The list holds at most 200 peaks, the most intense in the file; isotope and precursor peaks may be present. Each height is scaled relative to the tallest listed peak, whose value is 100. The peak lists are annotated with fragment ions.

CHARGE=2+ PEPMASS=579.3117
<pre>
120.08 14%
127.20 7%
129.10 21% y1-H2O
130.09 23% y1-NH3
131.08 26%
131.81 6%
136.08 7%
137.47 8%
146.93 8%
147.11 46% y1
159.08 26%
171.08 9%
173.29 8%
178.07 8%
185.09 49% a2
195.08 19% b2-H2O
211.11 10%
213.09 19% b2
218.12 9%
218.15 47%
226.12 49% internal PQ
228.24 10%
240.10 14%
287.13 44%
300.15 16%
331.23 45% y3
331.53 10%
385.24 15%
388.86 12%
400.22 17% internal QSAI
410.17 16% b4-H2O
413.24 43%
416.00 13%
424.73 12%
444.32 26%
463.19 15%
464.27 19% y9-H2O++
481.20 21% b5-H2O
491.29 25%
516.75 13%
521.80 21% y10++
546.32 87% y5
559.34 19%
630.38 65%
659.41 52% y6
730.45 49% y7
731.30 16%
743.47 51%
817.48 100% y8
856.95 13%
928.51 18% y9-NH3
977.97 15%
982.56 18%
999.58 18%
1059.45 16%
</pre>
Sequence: DPQSAISQALK, 99%
Modifications: none
Molecular formula: C49H84N14O18
Matched intensity: 49%
Backbone bonds with an ion: 8 of 10
Protein match: 4Fe-4S ferredoxin (THSYN_22495, A0A2K8UCY8)
Position in protein: 232-242
Organism: Candidatus Thiodictyon
Neutral mass: 1156.609 Da
Residues whose order the peaks leave open: S7-Q8, A9-L10
Likely co-fragmented peptide: SAQQLADIIAK/2 at m/z 579.33, with 159.08 = b2, 218.15 = y2, 287.13 = b3, 444.32 = y4, 559.34 = y5, 630.38 = y6, 743.47 = y7, 999.58 = y9

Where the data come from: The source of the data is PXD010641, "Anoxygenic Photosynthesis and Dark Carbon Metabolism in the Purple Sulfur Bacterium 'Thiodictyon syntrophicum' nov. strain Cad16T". The sample is from Candidatus Thiodictyon syntrophicum str. Cad16. Purple sulfur bacterium str. Cad16T cultures were incubated in dialysis bags in the Lake Cadagno chemocline for three months. Samples were taken during day (light) and night (dark) to compare the proteome by label-free quantitative proteomics. Conditions of this sample: strain: Cad16T; genome: GCA_002813775.1; material: cells from in situ dialysis bag culture; medium: autotrophic Pfennig's medium II; setting: Lake Cadagno chemocline, in situ. enzyme=trypsin. Instrument: Q Exactive; fragmentation: HCD.